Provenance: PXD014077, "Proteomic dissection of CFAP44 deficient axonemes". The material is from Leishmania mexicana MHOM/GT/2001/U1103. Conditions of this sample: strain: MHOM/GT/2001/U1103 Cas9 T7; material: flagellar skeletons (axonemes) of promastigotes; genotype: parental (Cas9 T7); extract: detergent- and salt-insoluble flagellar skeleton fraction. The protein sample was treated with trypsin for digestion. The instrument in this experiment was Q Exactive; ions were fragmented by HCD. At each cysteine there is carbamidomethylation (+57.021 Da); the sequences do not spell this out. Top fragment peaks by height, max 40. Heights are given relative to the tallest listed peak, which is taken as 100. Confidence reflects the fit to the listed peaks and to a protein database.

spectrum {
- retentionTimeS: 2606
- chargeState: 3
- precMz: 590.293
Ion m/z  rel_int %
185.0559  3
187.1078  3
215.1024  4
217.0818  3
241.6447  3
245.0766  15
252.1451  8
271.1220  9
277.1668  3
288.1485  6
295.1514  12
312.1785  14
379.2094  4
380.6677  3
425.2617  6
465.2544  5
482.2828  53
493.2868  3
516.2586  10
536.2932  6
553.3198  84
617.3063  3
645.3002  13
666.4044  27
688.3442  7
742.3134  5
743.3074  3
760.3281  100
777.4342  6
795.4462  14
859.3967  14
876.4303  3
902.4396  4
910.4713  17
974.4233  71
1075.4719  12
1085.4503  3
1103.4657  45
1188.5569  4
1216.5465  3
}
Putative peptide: MRVEEDVDELAGIHR
Conf.: secure, 99%
Elemental formula: C73H121N23O26S | Theoretical neutral mass: 1767.8574 Da | Explained intensity: 95% | Bonds covered: 11 of 14 | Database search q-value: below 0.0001 | Organism: Leishmania mexicana | Stretches of unproven order: M1-R2, V3-E4, H14-R15
Annotated peaks:
  187.11 internal-DV-CO
  215.10 internal-DV
  217.08 internal-ED-CO
  241.64 y4++
  245.08 internal-ED
  271.12 b2-NH3
  277.17 y5++
  288.15 b2
  295.15 y2-NH3
  312.18 y2
  379.21 internal-AGIH
  380.67 b6++
  425.26 y3
  465.25 y4-NH3
  482.28 y4
  516.26 b4
  536.29 y5-NH3
  553.32 y5
  617.31 a5
  645.30 b5
  666.40 y6
  742.31 b6-H2O
  743.31 b6-NH3
  760.33 b6
  777.43 y7-H2O
  795.45 y7
  859.40 b7
  910.47 y8
  974.42 b8
  1075.47 a9
  1085.45 b9-H2O
  1103.47 b9
  1188.56 a10
  1216.55 b10